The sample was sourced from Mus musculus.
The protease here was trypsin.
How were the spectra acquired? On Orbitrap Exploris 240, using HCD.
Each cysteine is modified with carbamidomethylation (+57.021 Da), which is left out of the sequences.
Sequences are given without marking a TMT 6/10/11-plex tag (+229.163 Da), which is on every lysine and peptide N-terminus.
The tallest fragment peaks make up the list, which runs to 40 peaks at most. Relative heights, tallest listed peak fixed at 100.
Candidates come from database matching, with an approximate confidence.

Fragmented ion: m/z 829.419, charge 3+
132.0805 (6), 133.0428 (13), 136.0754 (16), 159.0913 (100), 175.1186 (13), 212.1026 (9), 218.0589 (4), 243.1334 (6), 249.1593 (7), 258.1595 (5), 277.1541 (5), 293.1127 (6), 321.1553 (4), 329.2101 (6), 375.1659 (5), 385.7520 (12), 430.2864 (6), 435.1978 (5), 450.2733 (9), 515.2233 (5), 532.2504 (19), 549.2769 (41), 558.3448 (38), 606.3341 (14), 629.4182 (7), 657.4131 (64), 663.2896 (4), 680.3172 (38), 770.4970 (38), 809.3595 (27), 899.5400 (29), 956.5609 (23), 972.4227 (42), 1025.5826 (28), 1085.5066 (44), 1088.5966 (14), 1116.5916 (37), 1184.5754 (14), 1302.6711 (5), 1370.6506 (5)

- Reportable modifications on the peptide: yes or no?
  Modifications to report: none.

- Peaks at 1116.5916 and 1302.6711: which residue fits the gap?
  gap=186.0795; residue=tryptophan (W); residue mass=186.0793

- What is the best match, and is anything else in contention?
  SLQVLEGCWVLYEMPNYR [secure]

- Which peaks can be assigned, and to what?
  W immonium: 159.0913
b4+: 657.4131
y8+: 1085.5066
y7+: 972.4227
y4+: 549.2769
b3+: 558.3448
y5+: 680.3172
b5+: 770.4970
b8+: 1116.5916
b6+: 899.5400
y6+: 809.3595
b7+: 956.5609
y4-NH3+: 532.2504
Y immonium: 136.0754
a8+: 1088.5966
y9+: 1184.5754
y1+: 175.1186
C(cam) immonium: 133.0428
int(PN): 212.1026
int(LY-CO): 249.1593
a4+: 629.4182
int(YE): 293.1127
b2+: 430.2864
int(LE): 243.1334
int(PNY): 375.1659
b9+: 1302.6711
int(LY): 277.1541
y3-NH3+: 435.1978
y10+: 1370.6506
y5-NH3+: 663.2896
y2-NH3+: 321.1553
int(GC): 218.0589

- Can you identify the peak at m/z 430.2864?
  Ion b2+ is the peak at m/z 430.2864: the first 2 residues (SL), charge 1+.